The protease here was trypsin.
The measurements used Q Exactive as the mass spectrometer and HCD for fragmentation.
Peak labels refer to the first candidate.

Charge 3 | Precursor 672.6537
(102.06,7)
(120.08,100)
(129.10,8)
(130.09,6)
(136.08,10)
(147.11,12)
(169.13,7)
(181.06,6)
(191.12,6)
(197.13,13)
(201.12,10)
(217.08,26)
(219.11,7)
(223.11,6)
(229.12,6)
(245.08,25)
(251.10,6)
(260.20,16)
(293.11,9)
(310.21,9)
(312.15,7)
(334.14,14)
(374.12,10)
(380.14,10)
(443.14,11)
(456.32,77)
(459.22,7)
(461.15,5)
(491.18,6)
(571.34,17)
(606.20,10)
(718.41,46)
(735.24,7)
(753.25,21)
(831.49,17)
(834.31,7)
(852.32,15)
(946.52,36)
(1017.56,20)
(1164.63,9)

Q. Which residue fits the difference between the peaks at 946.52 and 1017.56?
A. Measured gap 71.04 versus residue mass 71.04: a match to alanine (A).

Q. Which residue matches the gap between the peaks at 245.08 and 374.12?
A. A residue mass of 129.04, that of glutamate (E), matches the observed gap of 129.04.

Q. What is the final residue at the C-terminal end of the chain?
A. K, lysine.

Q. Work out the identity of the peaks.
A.
| m/z | ion |
|---|---|
| 147.11 | y1 |
| 260.20 | y2 |
| 456.32 | y4 |
| 571.34 | y5 |
| 718.41 | y6 |
| 831.49 | y7 |
| 946.52 | y8 |
| 1017.56 | y9 |
| 1164.63 | y10 |
| 245.08 | b2 |
| 374.12 | b3 |
| 461.15 | b4 |
| 753.25 | b6 |
| 852.32 | b7 |
| 129.10 | y1-18 |
| 130.09 | y1-17 |
| 443.14 | b4-18 |
| 606.20 | b5-18 |
| 735.24 | b6-18 |
| 834.31 | b7-18 |
| 217.08 | a2 |
| 169.13 | int. PV-28 |
| 191.12 | int. FA-28 |
| 197.13 | int. PV |
| 201.12 | int. EV-28 |
| 219.11 | int. FA |
| 223.11 | int. SY-28 |
| 229.12 | int. EV |
| 251.10 | int. SY |
| 293.11 | int. YE |
| 310.21 | int. PVI |
| 312.15 | int. DPV |
| 334.14 | int. FAD |
| 380.14 | int. ESY |
| 459.22 | int. FDPV |
| 102.06 | imm(E) |
| 120.08 | imm(F) |
| 136.08 | imm(Y) |

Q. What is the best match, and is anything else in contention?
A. DEESYEVFADLFDPVIK (confidence 99%)